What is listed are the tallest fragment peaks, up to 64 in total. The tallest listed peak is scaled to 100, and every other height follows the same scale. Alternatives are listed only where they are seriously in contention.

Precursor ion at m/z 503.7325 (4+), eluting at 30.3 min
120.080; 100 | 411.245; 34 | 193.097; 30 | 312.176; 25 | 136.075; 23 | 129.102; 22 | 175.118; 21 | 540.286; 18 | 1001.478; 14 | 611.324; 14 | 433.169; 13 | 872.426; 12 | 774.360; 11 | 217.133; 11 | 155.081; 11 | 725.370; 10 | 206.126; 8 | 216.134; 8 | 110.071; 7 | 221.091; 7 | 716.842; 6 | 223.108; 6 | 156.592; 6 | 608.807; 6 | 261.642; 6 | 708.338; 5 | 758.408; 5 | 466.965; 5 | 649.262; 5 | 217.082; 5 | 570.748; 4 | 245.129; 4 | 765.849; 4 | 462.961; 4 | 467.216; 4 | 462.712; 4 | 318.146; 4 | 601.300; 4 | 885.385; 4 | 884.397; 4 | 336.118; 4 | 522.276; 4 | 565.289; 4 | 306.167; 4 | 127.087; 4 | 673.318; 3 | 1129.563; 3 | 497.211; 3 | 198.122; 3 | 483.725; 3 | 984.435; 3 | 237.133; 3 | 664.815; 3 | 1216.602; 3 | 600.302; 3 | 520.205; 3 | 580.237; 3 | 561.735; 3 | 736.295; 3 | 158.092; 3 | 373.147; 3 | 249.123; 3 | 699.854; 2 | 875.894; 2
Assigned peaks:
175.118 → y1 +R
312.176 → y2 +H
156.592 → y2²⁺
411.245 → y3 +V
206.126 → y3²⁺
540.286 → y4 +E
611.324 → y5 +A
306.167 → y5²⁺
725.370 → y6 +N
872.426 → y7 +F
1001.478 → y8 +E
1129.563 → y9 +K
565.289 → y9²⁺
1216.602 → y10 +S
608.807 → y10²⁺
716.842 → y12²⁺ +SE
774.360 → y13²⁺ +D
884.397 → y15²⁺ +GY
466.965 → y16⁴⁺ +P
245.129 → b2 +FP
580.237 → b5 +GYD
570.748 → b10²⁺
158.092 → y1-NH3
522.276 → y4-H2O
261.642 → y4-H2O²⁺
708.338 → y6-NH3
664.815 → y11-NH3²⁺
765.849 → y13-NH3²⁺
649.262 → b6-H2O
561.735 → b10-H2O²⁺
217.133 → a2
127.087 → internal PG-CO
155.081 → internal PG
193.097 → internal GY-CO
198.122 → internal SK-H2O
216.134 → internal SK
217.082 → internal SE
221.091 → internal GY
237.133 → internal VH
318.146 → internal PGY
336.118 → internal GYD
433.169 → internal PGYD
520.205 → internal PGYDS
110.071 → imm(H)
120.080 → imm(F)
136.075 → imm(Y)
467.216 → y16⁴⁺ 13C
Putative peptide: FPGYDSESKEFNAEVHR 99%
PTMs: none | Error: -3.1 ppm | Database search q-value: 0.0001 | Protein: Large ribosomal subunit protein uL18 (RPL5, P46777) | Location: 180-196 | Protein's organism: Homo sapiens | Observed mass: 2010.901 Da

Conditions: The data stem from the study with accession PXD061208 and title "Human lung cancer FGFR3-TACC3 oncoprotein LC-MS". Organism: Homo sapiens. Experimental condition: strain: A549; material: cell lysate immunoprecipitate; genotype: FGFR3 overexpression; extract: anti-FLAG immunoprecipitation. Digest: trypsin. The instrument was Orbitrap Exploris 480, and the fragmentation method was HCD.